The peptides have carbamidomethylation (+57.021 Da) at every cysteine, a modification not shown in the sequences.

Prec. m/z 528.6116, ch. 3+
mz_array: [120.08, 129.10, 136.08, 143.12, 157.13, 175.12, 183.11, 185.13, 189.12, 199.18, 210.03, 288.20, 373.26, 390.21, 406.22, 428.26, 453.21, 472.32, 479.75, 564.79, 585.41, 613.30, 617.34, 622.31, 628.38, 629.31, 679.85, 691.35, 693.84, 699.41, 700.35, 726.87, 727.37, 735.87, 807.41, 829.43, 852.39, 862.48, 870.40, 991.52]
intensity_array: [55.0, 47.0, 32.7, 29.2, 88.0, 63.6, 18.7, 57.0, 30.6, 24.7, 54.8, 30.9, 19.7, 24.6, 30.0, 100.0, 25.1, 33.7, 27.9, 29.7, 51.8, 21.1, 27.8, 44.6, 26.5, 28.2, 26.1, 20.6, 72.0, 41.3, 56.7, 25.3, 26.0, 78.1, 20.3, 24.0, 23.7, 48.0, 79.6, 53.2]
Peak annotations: 175.12 -> y1 +R; 428.26 -> y4 +PGV; 628.38 -> y6 +TV; 699.41 -> y7 +A; 862.48 -> y8 +Y; 991.52 -> y9 +E; 564.79 -> y10^2+ +H; 622.31 -> y11^2+ +N(deam); 700.35 -> y13^2+ +GV; 735.87 -> y14^2+ +A; 185.13 -> b2 +IA; 613.30 -> y11-H2O^2+; 691.35 -> y13-H2O^2+; 726.87 -> y14-H2O^2+; 157.13 -> a2; 136.08 -> imm(Y); 727.37 -> y14-H2O^2+ 13C
Likeliest peptide: IAGVN(deam)HEYATVPGVR, secure, 98%
Modifications: deamidation on N5; Molecular formula: C70H110N20O22; Calculated mass: 1582.8104 Da; Precursor mass error: +1.6 ppm; Precursor neutral mass: 1582.813 Da

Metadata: Sample details: organism: Synechococcus; treatment: cyanophage infection. The proteins underwent trypsin digestion. Instrument = Q Exactive; fragmentation = HCD.